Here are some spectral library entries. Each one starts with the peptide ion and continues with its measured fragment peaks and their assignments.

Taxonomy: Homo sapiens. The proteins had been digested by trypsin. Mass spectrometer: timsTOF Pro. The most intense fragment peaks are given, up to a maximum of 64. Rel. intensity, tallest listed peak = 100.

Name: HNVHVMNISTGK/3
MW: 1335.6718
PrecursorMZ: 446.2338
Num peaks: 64
246.094 5
252.111 13 b2
272.174 9
280.159 6
283.166 8
305.183 5 y3
306.182 5
306.191 5
323.185 10 a3
333.169 42 b3-H2O
334.150 10 b3-NH3
339.170 12
351.180 49 b3
357.182 6
379.176 39
382.182 5
383.150 6
384.185 6
392.213 26 y4
394.190 7
417.209 5
428.265 43
443.214 5
460.242 32 a4
478.252 6
488.236 100 b4
505.302 15 y5
509.242 6
515.284 6
520.258 11
530.275 8
531.297 5
537.223 7
543.288 11 y10²⁺
553.274 12
559.311 6 a5
563.263 6
565.321 46
566.303 7
581.284 6
587.303 13 b5
587.307 26
601.322 7 y6-H2O
603.368 12
619.278 5
619.344 9 y6
657.351 6
678.400 19
690.335 11
695.331 5
697.364 18
717.344 10
718.350 20 b6
731.462 8
733.364 8 y7-NH3
750.383 20 y7
754.390 5
796.416 12
804.394 15 a7
832.388 54 b7
849.452 9 y8
890.415 9
891.484 14
1239.687 12
Match confidence: firm

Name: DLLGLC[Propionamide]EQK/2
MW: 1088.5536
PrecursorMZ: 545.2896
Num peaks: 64
240.134 4
242.149 4
269.186 3
275.171 5 y2
276.105 5
305.159 3
317.105 3
321.123 3
366.178 3 y6-NH3²⁺
369.177 3
386.204 6 y3-H2O
389.254 3
389.613 3
399.228 3 b4
404.218 5 y3
413.144 3
414.218 3
428.209 3
431.236 3 y7²⁺
434.236 3
436.278 3
440.213 3
443.229 4
458.234 4
468.248 7
474.211 3
475.205 3
484.314 4
491.305 4
495.175 3
528.276 3
536.261 3
541.328 5
553.279 4
561.242 7 y4-NH3
578.257 20 y4
587.284 3
597.302 7
602.265 12
604.263 6
620.273 3
624.227 3
624.262 3
624.310 5
632.295 4
675.329 5
677.338 5
685.365 3
691.346 27 y5
700.400 15
715.347 9
731.336 13 y6-NH3
748.367 100 y6
771.435 16
779.402 6
844.439 5 y7-NH3
861.452 48 y7
872.288 4
892.484 3
902.484 11
907.499 6
908.513 8
909.505 11
939.459 3
Match confidence: firm

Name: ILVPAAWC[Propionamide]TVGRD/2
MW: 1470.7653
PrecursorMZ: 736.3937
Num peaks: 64
227.178 3 b2
301.187 3
310.121 2
326.251 2
329.183 4
347.170 2 y3
358.211 2
383.203 2
398.223 2
415.148 4
426.218 2 int PAAW
430.231 2
436.236 2
440.216 2
446.239 2 y4
458.225 5
526.278 2
543.315 2
547.288 3 y5
554.299 2
567.282 2
571.312 4
583.295 7
600.296 2
663.386 2
679.864 2
686.341 2
698.327 4
721.328 10 y6
738.415 3
770.386 2
779.367 2
785.356 8
791.442 2
850.441 2
878.432 5
894.542 2
900.386 25
907.414 5 y7
908.445 2
947.483 7
978.441 3 y8
979.445 3 y8+i
992.536 2
1013.468 20
1049.486 9 y9
1073.551 2
1089.620 2
1091.554 2
1117.597 3
1125.503 2
1142.514 7
1143.509 13
1146.536 100 y10
1199.539 2
1211.542 2
1245.604 3 y11
1245.610 11
1312.662 2
1407.685 2
1427.727 2
1452.759 3
1455.734 2
1470.693 15
Match confidence: firm